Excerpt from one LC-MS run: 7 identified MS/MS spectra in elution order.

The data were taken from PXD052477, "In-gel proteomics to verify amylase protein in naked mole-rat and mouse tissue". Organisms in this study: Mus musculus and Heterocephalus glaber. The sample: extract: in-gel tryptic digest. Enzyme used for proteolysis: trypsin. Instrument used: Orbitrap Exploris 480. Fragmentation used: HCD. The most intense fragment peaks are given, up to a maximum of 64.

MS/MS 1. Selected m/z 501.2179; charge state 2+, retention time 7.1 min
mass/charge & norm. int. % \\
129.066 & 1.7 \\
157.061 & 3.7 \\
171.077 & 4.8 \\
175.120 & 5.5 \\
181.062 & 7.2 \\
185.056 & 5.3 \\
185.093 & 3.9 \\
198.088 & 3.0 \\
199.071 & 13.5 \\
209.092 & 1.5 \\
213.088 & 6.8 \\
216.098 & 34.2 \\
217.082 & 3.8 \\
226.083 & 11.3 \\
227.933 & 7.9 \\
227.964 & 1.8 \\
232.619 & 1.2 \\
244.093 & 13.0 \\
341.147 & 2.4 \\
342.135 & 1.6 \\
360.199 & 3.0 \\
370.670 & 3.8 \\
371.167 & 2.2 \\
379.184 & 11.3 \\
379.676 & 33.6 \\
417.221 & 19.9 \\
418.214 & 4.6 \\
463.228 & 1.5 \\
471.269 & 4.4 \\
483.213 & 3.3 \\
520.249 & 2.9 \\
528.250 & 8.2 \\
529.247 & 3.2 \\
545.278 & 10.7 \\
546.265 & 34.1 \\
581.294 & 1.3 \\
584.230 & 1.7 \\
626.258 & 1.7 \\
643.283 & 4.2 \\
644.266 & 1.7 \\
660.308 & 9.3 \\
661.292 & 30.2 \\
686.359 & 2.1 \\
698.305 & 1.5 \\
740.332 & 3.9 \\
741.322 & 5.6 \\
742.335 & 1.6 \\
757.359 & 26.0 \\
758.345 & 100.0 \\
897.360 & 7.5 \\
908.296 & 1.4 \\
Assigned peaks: y1 at 175.120 | int PD-CO at 185.093 | int PD at 213.088 | a2 at 216.098 | b2-H2O at 226.083 | b2 at 244.093 | b3 at 341.147 | y3 at 360.199 | y7-H2O²⁺ at 370.670 | y7-NH3²⁺ at 371.167 | y7²⁺ at 379.676 | y4 at 417.221 | y5 at 546.265 | int PDQ[+0.9840]GGQ at 584.230 | y6-H2O at 643.283 | y6-NH3 at 644.266 | y6 at 661.292 | y7-H2O at 740.332 | y7-NH3 at 741.322 | y7 at 758.345
Call: NEPDQ[+0.9840]GGQR (90%)
Formula: C38H60N14O18; Precursor error: +0.2 ppm; Backbone bonds with an ion: 6 of 8; Measured neutral mass: 1000.421 Da

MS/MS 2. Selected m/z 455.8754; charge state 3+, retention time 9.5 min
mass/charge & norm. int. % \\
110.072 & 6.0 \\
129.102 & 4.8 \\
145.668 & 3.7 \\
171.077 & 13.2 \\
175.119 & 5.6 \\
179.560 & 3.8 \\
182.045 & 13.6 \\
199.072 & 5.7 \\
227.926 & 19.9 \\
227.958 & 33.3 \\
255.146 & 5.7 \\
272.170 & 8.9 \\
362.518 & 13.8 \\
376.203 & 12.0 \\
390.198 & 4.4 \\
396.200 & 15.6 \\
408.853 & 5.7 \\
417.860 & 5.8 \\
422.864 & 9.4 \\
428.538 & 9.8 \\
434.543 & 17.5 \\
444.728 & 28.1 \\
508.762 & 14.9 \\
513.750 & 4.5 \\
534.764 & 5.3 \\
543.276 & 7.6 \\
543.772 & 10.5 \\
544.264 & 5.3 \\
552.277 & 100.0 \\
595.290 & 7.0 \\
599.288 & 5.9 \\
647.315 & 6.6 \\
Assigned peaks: immonium H at 110.072 | y1 at 175.119 | b2-CH4SO at 199.072 | y2-NH3 at 255.146 | y2 at 272.170 | y6²⁺ at 376.203 | prec-CH4SO³⁺ at 434.543 | y7²⁺ at 444.728 | y8²⁺ at 508.762 | y9-H2O²⁺ at 543.276 | y9-NH3²⁺ at 543.772 | y9²⁺ at 552.277 | y5 at 595.290
Call: DM[+15.9949]SQHRGEHPR (99%)
Formula: C53H84N22O19S; Precursor error: +2.9 ppm; Backbone bonds with an ion: 7 of 10; Measured neutral mass: 1364.604 Da; Peptide ends: one end was not made by the enzyme

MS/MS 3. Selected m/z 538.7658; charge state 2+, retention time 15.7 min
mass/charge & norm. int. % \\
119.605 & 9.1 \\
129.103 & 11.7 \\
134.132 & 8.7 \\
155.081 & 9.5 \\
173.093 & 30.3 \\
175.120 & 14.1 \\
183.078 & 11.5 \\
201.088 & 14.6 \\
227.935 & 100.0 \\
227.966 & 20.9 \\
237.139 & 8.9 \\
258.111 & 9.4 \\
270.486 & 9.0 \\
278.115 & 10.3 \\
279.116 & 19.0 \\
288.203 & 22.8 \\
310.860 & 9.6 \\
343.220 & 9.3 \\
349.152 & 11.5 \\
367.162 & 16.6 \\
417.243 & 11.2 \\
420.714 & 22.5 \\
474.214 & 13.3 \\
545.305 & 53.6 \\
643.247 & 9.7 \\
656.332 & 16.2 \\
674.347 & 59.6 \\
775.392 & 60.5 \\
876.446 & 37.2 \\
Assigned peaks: a2 at 173.093 | y1 at 175.120 | b2-H2O at 183.078 | b2 at 201.088 | y2 at 288.203 | y3 at 417.243 | y4 at 545.305 | b6-NH3 at 643.247 | y5-H2O at 656.332 | y5 at 674.347 | y6 at 775.392 | y7 at 876.446
Call: EATTEQQ[+0.9840]LR (85%) / EATTEQ[+0.9840]QLR (15%)
The site of the modification is ambiguous.
Formula: C43H73N13O19; Precursor error: +2.3 ppm; Backbone bonds with an ion: 7 of 8; Measured neutral mass: 1075.517 Da

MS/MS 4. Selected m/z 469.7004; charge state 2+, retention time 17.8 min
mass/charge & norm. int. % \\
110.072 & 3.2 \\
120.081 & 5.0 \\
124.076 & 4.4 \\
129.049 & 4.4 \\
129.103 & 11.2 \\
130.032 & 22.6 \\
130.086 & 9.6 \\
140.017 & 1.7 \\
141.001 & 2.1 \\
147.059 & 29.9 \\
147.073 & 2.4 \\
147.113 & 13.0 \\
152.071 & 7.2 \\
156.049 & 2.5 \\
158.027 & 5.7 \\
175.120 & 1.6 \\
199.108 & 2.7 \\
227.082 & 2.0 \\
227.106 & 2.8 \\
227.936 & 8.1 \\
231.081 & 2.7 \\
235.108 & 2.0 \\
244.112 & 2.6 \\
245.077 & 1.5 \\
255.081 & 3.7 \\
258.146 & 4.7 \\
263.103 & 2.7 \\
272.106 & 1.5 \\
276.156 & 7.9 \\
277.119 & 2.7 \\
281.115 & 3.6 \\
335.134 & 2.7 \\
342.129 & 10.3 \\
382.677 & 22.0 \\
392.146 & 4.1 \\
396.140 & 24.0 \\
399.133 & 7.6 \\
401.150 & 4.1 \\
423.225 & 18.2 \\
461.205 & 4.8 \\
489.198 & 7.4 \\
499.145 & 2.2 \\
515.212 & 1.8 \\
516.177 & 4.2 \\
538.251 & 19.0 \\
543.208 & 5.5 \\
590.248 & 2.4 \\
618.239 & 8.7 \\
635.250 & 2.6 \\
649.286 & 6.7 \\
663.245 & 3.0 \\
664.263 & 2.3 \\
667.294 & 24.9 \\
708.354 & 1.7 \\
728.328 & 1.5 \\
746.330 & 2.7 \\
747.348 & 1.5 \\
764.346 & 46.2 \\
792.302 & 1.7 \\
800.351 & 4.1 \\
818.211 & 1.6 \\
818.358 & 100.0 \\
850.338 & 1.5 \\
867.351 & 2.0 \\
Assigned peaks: immonium F at 120.081 | y1-H2O at 129.103 | y1-NH3 at 130.086 | a1 at 147.059 | y1 at 147.113 | int DF-CO at 235.108 | a2 at 244.112 | int ED at 245.077 | y2-H2O at 258.146 | int DF at 263.103 | b2 at 272.106 | y2 at 276.156 | int FE at 277.119 | int PED at 342.129 | y6²⁺ at 382.677 | int EDF at 392.146 | b3 at 401.150 | y3 at 423.225 | int PEDF at 489.198 | b4 at 516.177 | y4 at 538.251 | int PEDFE at 618.239 | a5 at 635.250 | y5-H2O at 649.286 | b5 at 663.245 | y5 at 667.294 | y6-H2O at 746.330 | y6 at 764.346
Call: C[+71.0371]PEDFEK (90%)
Formula: C40H59N9O15S; Precursor error: +1.2 ppm; Backbone bonds with an ion: 6 of 6; Organism: Heterocephalus glaber; Measured neutral mass: 937.386 Da

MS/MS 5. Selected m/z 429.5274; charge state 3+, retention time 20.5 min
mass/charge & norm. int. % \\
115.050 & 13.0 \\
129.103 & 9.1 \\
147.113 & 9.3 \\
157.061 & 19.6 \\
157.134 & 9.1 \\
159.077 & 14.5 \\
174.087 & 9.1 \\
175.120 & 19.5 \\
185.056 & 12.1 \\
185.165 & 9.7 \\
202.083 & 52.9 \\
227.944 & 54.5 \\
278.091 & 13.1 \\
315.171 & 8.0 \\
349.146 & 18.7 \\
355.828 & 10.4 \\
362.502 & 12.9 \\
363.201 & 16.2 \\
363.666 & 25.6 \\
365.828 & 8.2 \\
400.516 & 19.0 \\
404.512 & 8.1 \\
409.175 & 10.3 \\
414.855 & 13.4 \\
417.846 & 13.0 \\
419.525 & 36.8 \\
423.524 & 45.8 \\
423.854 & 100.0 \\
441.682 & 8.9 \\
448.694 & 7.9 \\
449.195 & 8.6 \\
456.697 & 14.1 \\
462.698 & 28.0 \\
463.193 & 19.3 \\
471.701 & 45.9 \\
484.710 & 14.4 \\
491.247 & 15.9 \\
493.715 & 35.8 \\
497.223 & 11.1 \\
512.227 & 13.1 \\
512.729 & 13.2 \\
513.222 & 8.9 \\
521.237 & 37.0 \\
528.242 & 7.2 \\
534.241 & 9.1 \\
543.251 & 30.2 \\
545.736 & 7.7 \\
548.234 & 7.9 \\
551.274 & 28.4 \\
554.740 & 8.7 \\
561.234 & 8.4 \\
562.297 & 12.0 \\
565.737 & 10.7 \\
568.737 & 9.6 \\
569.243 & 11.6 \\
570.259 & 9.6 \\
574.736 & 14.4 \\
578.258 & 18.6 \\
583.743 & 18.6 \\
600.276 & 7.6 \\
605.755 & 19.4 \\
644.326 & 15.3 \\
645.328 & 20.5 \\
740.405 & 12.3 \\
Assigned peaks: a2 at 174.087 | y1 at 175.120 | b2-NH3 at 185.056 | b2 at 202.083 | y10³⁺ at 362.502 | y3 at 363.201 | y11³⁺ at 400.516 | prec-H2O³⁺ at 423.524 | prec-NH3³⁺ at 423.854 | y8-NH3²⁺ at 441.682 | y9-H2O²⁺ at 484.710 | y9²⁺ at 493.715 | y10-H2O²⁺ at 534.241 | y10²⁺ at 543.251 | y5 at 562.297 | y11²⁺ at 600.276
Call: SNVSEAVAQSTR, carrying a calcium ion in place of two protons (+37.947 Da) at an undetermined site (90%)
Measured neutral mass: 1285.560 Da

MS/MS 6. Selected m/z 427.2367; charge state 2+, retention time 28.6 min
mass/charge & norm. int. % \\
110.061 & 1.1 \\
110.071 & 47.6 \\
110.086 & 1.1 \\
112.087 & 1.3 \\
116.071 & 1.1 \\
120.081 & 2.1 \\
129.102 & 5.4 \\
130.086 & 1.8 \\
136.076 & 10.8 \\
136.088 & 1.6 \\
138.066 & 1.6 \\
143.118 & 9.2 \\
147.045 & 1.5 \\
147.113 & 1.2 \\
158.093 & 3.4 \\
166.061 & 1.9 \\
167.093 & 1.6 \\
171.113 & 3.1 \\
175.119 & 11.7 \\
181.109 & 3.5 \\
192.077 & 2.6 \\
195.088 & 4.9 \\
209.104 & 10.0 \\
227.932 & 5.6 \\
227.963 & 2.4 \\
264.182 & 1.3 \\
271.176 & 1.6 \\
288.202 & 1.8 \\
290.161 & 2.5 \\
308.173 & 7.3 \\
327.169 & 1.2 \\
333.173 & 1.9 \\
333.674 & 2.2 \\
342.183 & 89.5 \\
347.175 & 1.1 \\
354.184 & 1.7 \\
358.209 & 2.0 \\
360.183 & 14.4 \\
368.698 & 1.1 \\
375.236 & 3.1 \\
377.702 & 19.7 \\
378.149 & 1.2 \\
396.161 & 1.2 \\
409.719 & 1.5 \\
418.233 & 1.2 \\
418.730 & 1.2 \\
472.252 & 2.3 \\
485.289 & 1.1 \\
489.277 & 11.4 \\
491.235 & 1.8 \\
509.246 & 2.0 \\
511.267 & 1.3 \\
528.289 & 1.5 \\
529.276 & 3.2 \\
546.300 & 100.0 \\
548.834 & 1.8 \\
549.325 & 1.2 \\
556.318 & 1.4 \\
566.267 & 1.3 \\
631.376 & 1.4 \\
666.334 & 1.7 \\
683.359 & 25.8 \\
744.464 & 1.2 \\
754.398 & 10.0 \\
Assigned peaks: immonium H at 110.071 | immonium R-NH3 at 112.087 | a2 at 143.118 | y1-NH3 at 158.093 | int HG-CO at 167.093 | b2 at 171.113 | y1 at 175.119 | int AH-CO at 181.109 | int HG at 195.088 | int AH at 209.104 | y2-NH3 at 271.176 | y2 at 288.202 | b3-H2O at 290.161 | b3 at 308.173 | y6-NH3²⁺ at 333.674 | y6²⁺ at 342.183 | y3-NH3 at 358.209 | y7-H2O²⁺ at 368.698 | y3 at 375.236 | y7²⁺ at 377.702 | int HGNS at 396.161 | prec-H2O²⁺ at 418.233 | y4-NH3 at 472.252 | y4 at 489.277 | y5-H2O at 528.289 | y5-NH3 at 529.276 | y5 at 546.300 | b6 at 566.267 | y6-NH3 at 666.334 | y6 at 683.359 | y7 at 754.398
Call: VAHGNSLR (99%)
Formula: C35H60N14O11; Precursor error: +2.6 ppm; Backbone bonds with an ion: 7 of 7; Measured neutral mass: 852.459 Da; Peptide ends: one end was not made by the enzyme

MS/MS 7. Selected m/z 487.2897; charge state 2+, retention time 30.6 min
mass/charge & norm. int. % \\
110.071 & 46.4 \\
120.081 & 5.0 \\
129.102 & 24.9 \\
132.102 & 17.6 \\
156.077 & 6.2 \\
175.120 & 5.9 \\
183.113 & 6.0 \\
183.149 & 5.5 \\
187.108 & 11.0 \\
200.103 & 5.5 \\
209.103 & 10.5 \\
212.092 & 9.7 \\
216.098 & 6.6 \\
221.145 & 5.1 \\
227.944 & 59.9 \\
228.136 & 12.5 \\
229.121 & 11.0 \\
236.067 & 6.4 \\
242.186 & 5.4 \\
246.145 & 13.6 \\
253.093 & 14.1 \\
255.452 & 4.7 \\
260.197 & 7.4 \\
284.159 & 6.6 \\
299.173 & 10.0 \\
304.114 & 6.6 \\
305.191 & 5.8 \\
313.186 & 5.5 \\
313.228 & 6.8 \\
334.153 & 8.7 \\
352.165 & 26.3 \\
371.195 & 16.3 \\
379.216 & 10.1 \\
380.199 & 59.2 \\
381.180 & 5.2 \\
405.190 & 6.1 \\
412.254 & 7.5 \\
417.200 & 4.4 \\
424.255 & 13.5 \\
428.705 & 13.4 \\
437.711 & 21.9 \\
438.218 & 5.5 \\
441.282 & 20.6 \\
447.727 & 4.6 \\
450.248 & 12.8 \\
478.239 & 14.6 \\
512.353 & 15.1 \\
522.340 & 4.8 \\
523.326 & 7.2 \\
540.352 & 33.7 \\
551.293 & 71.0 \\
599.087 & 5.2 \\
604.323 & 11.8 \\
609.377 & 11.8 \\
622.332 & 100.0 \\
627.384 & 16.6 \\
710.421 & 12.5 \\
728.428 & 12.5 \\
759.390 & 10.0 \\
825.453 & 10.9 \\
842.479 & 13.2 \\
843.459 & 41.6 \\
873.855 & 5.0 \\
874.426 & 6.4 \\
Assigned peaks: y1 at 132.102 | b4²⁺ at 221.145 | y2-H2O at 228.136 | y2-NH3 at 229.121 | b2 at 242.186 | y2 at 246.145 | int AQV at 299.173 | b6-H2O²⁺ at 305.191 | int LAQ at 313.186 | b3 at 313.228 | int LAQV at 412.254 | y4-NH3 at 417.200 | b4-NH3 at 424.255 | b4 at 441.282 | a5 at 512.353 | b5-H2O at 522.340 | b5-NH3 at 523.326 | b5 at 540.352 | b6-H2O at 609.377 | b6 at 627.384 | b7-H2O at 710.421 | b7 at 728.428 | b8-NH3 at 825.453 | b8 at 842.479
Call: KLAQVSTNL (99%)
Formula: C42H76N12O14; Precursor error: +4.6 ppm; Backbone bonds with an ion: 7 of 8; Measured neutral mass: 972.565 Da; Peptide ends: one end was not made by the enzyme